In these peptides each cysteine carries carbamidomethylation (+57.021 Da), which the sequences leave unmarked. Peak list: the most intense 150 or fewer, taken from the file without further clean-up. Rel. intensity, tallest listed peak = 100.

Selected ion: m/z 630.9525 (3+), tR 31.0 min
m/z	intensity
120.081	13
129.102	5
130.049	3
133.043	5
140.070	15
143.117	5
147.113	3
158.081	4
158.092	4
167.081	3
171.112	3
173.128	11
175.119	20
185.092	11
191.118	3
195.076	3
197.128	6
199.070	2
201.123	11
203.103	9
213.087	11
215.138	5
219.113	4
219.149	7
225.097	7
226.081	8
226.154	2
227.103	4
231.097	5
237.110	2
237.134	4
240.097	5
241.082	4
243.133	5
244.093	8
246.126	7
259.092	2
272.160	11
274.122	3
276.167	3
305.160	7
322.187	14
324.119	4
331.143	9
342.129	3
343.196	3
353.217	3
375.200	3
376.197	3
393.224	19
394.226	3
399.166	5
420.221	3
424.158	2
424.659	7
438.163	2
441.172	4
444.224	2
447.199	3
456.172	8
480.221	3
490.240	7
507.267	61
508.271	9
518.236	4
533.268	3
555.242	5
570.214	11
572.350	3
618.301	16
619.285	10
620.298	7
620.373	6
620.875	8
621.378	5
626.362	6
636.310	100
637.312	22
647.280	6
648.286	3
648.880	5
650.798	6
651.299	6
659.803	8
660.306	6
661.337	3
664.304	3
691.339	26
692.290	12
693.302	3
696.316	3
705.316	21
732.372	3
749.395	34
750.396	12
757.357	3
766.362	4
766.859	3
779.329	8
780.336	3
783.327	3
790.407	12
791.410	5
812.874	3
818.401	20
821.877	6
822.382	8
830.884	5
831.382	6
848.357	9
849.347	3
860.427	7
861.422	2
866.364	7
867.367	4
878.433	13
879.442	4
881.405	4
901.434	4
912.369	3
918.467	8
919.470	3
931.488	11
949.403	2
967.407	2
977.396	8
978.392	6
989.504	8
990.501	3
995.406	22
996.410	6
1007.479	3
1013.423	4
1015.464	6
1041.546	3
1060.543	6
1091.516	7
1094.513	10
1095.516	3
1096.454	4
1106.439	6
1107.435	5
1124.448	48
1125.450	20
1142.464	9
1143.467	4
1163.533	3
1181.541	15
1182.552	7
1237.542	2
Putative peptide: ETENVHSSEEIENAFR (very high, 99%)
Formula: C78H119N23O32
Monoisotopic mass: 1889.8391 Da
Precursor error: -1.8 ppm
Intensity explained: 62%
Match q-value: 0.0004
Residues the ladder does not order: N4-V5
Explained peaks: {"636.310": "y5", "507.267": "y4", "1124.448": "b10-H2O", "749.395": "y6", "637.312": "y5 iso1", "995.406": "b9-H2O", "175.119": "y1", "1125.450": "b10-H2O iso1", "393.224": "y3", "618.301": "y5-H2O", "1181.541": "y10", "322.187": "y2", "878.433": "y7", "120.081": "F immonium", "692.290": "b6-H2O", "750.396": "y6 iso1", "213.087": "b2-H2O", "1094.513": "y9", "619.285": "y5-NH3", "508.271": "y4 iso1", "1142.464": "b10", "203.103": "a2", "659.803": "y11^2+", "226.081": "int EN-H2O", "779.329": "b7-H2O", "244.093": "int EN", "822.382": "y14-H2O^2+ iso1", "456.172": "b4-H2O", "1182.552": "y10 iso1", "866.364": "b8-H2O", "305.160": "y2-NH3", "860.427": "y7-H2O", "225.097": "int HS", "490.240": "y4-NH3", "651.299": "y11-NH3^2+", "650.798": "y11-H2O^2+", "996.410": "b9-H2O iso1", "831.382": "y14^2+ iso1", "660.306": "y11^2+ iso1", "821.877": "y14-H2O^2+", "830.884": "y14^2+", "555.242": "b5-H2O", "243.133": "int EI", "231.097": "b2", "215.138": "int EI-CO", "1013.423": "b9", "158.092": "y1-NH3", "237.134": "int VH", "1143.467": "b10 iso1", "219.113": "int AF", "867.367": "b8-H2O iso1", "766.362": "y13^2+", "881.405": "y15^2+", "879.442": "y7 iso1", "241.082": "int EE-H2O", "441.172": "int HSSE", "1095.516": "y9 iso1", "342.129": "b3-H2O", "732.372": "y6-NH3", "1163.533": "y10-H2O", "480.221": "int ENVH", "376.197": "y3-NH3", "191.118": "int AF-CO", "375.200": "y6^2+", "1007.479": "y8", "394.226": "y3 iso1", "757.357": "y13-H2O^2+", "780.336": "b7-H2O iso1", "766.859": "y13^2+ iso1", "259.092": "int EE", "1237.542": "b11-H2O"}
Probable co-eluting peptide: AVCLIGDQETR, 2+, precursor 631.31. Ions: b2 171.112, y2 276.167, b3 331.143, b4 444.224, y4 533.268, y6 705.316, y7 818.401, y8 931.488, y9 1091.516

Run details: Enzymatic digestion was performed using trypsin. Spectra from Orbitrap Fusion.